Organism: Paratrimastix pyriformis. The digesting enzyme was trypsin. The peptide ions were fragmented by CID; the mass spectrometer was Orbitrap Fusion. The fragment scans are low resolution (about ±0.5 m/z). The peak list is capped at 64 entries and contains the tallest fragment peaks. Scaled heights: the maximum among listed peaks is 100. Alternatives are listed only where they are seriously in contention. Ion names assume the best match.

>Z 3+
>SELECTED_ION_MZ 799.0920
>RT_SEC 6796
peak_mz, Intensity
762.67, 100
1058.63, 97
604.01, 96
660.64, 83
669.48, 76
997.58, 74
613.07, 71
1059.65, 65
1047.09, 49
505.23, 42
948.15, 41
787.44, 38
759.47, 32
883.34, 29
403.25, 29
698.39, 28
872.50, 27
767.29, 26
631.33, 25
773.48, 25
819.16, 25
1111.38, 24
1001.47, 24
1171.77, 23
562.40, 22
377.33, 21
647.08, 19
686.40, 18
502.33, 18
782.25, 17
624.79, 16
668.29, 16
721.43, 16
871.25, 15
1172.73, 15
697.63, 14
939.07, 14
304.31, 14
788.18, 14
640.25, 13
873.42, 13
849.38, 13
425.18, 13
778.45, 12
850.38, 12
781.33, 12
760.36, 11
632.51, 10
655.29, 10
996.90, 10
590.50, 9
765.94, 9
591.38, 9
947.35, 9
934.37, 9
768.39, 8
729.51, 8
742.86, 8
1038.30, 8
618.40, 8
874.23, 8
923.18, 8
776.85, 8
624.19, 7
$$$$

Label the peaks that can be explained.
b(12)^2 = 762.67, y(9) = 1058.63, b(9)-H2O^2 = 604.01, b(10)^2 = 669.48, b(9)^2 = 613.07, y(9) 13C = 1059.65, b(7)^2 = 505.23, y(6) = 759.47, y(3) = 403.25, y(7) = 872.50, y(5) = 631.33, b(13)^2 = 819.16, b(18)^2 = 1111.38, y(8) = 1001.47, y(10) = 1171.77, b(8)^2 = 562.40, y(4) = 502.33, b(5) = 721.43, y(10) 13C = 1172.73, y(2) = 304.31, y(7) 13C = 873.42, y(6) 13C = 760.36, y(5) 13C = 632.51, b(16)^2 = 996.90, y(16)^2 = 923.18

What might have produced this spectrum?
#1 (+229.16)-HIAGLQC(+57.02)NTLGELQEVVER [99%]

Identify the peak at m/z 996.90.
The peak at m/z 996.90 is b(16)^2: the first 16 residues (HIAGLQCNTLGELQEV), charge 2+.

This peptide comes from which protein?
Uncharacterized protein (PAPYR_8413, A0ABQ8UAP8), residues 506 to 524.

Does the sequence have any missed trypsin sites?
No site was missed.